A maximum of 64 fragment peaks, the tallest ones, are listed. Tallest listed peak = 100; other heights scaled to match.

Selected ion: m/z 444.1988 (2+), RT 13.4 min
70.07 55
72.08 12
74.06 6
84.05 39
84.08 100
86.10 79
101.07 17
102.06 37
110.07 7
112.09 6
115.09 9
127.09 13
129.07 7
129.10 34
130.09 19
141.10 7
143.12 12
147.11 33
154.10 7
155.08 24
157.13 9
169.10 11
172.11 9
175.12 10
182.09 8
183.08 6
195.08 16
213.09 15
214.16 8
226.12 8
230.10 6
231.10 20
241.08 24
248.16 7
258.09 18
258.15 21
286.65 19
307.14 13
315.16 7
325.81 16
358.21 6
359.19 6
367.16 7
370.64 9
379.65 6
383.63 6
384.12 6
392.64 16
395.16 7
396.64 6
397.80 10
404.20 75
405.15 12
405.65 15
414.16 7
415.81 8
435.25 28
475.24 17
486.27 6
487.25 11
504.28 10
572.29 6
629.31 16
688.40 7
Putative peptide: EEGPAPC(+57.02)K (confidence 99%)
Mods: carbamidomethylation on C7
Molecular formula: C36H58N10O14S
Theoretical neutral mass: 886.3855 Da
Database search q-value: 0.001
Protein: Ribosomal oxygenase 2 (RIOX2, Q8IUF8)
Taxon: Homo sapiens
Neutral mass: 886.383 Da
Residues the ladder does not order: none
Peak assignments: y1 = 147.11, y2 = 307.14, y3 = 404.20, y4 = 475.24, y5 = 572.29, y5²⁺ = 286.65, y6 = 629.31, y6²⁺ = 315.16, y1-H2O = 129.10, y1-NH3 = 130.09, b2-H2O = 241.08, b4-H2O = 395.16, a1 = 102.06, a2 = 231.10, internal GPA = 226.12, Imm-P = 70.07, Imm-E-H2O = 84.05, Imm-K-NH3 = 84.08

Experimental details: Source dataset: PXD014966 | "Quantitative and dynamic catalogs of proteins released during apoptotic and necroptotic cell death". The sample under study is from Homo sapiens. Protease used: trypsin. Precursor fragmentation: HCD.